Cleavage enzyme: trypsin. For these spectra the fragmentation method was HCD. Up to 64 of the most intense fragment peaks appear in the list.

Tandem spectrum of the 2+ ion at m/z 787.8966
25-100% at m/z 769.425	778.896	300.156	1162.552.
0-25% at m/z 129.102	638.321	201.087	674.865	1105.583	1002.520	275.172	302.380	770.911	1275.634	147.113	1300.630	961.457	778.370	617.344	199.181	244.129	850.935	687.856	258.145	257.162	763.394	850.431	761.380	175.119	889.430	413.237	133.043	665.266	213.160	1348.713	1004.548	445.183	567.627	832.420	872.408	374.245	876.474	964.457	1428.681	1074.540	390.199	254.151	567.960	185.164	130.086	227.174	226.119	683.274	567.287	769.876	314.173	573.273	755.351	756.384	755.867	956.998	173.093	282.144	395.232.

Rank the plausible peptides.
EAVIC[Carbamidomethyl]LQNEKDQK, probability 99%

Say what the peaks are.
y1-H2O at 129.102 | y1-NH3 at 130.086 | Imm-C(cam) at 133.043 | y1 at 147.113 | a2 at 173.093 | internal VI-CO at 185.164 | b2 at 201.087 | internal VI at 213.160 | internal KD at 244.129 | y2-H2O at 257.162 | y2-NH3 at 258.145 | y2 at 275.172 | b3-H2O at 282.144 | b3 at 300.156 | y3 at 390.199 | b4-H2O at 395.232 | b4 at 413.237 | b5 at 573.273 | y10++ at 638.321 | y11++ at 687.856 | y6 at 761.380 | precursor-H2O++ at 778.896 | y7-NH3 at 872.408 | y7 at 889.430 | y8 at 1002.520 | y9 at 1162.552 | y10 at 1275.634 | b11 at 1300.630 | b12 at 1428.681
Apparently also in the isolation window: IIDKTQLNSSSLQK/2 at m/z 787.94, with b2 at 227.174 | y7 at 763.394 | y8 at 876.474 | y10 at 1105.583 | y12 at 1348.713